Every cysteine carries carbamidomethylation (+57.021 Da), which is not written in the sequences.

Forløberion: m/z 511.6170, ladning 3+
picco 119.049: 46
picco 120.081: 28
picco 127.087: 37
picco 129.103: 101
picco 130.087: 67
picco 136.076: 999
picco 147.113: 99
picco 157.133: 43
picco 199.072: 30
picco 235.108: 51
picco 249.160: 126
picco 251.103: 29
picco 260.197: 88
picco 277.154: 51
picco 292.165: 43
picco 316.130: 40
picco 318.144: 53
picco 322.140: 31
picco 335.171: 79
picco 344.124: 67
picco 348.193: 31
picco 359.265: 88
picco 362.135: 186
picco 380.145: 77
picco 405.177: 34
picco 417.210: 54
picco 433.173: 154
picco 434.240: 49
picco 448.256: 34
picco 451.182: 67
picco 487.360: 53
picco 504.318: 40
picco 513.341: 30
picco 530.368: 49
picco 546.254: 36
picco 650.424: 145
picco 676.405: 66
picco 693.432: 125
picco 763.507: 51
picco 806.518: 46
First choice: ESYAIYIYK[+43.0058]VLK
Probability: 90%
Alternatives: nothing close
Modifications: carbamylation on K9
Molecular formula: C74H113N15O20
Calculated monoisotopic mass: 1531.8286 Da
Error: +0.4 ppm
Cleavages seen: 8 of 11
Measured neutral mass: 1531.829 Da
Residues whose order the peaks leave open: E1-Y3, I5-Y6
Interpreted peaks: 129.103 = y1-H2O; 130.087 = y1-NH3; 136.076 = immonium Y; 147.113 = y1; 199.072 = b2-H2O; 235.108 = internal-YA; 249.160 = internal-IY-CO; 251.103 = internal-SY; 260.197 = y2; 277.154 = internal-IY; 322.140 = internal-SYA; 335.171 = internal-YK[+43.0058]; 348.193 = internal-YAI; 359.265 = y3; 362.135 = b3-H2O; 380.145 = b3; 433.173 = b4-H2O; 434.240 = internal-YK[+43.0058]V; 448.256 = internal-IYK[+43.0058]; 451.182 = b4; 513.341 = y4-NH3; 530.368 = y4; 546.254 = b5-H2O; 676.405 = y5-NH3; 693.432 = y5; 806.518 = y6

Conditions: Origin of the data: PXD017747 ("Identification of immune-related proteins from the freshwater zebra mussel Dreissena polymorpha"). Sample species: Dreissena polymorpha. Digestion enzyme: trypsin. Measured on Q Exactive HF.